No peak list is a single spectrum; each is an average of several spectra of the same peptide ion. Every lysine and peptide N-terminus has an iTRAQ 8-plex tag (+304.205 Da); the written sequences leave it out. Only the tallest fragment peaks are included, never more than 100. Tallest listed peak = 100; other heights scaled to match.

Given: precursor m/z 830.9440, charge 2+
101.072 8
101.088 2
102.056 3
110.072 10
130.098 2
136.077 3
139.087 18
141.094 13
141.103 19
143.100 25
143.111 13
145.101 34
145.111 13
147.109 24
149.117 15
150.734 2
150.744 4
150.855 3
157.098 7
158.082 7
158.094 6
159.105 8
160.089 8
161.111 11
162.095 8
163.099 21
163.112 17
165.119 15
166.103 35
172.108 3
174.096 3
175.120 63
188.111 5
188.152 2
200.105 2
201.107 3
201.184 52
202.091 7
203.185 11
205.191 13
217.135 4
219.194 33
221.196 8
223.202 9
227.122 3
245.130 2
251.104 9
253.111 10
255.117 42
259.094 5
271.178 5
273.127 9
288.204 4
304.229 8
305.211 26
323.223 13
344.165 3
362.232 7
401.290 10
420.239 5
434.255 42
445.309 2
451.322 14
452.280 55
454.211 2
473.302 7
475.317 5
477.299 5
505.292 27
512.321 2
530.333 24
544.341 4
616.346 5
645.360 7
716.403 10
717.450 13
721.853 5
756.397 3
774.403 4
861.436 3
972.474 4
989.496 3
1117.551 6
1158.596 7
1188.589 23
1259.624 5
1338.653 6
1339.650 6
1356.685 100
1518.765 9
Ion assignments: 175.120 y1 +R; 288.204 y2 +L; 401.290 y3 +L; 530.333 y4 +E; 645.360 y5 +D; 774.403 y6 +E; 861.436 y7 +S; 989.496 y8 +Q; 1117.551 y9 +Q; 1188.589 y10 +A; 1259.624 y11 +A; 473.302 b2 +PA; 544.341 b3 +A; 158.094 y1-NH3; 271.178 y2-NH3; 512.321 y4-H2O; 756.397 y6-H2O; 972.474 y8-NH3; 445.309 a2; 101.072 immonium Q; 102.056 immonium E; 305.211 tag ion
Ranked matches:
* PAAQQSEDELLR	near certain, 99%
Modified residues: only the fixed ones
Formula: C63[13C]7H117N20[15N]O25
Protein match: Uncharacterized GST-like protein YibF (yibF, P0ACA1)
Residues: 114-125
Organism: Escherichia coli
Residues the ladder does not order: none

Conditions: The sample material stems from Escherichia coli. Frag. method: HCD.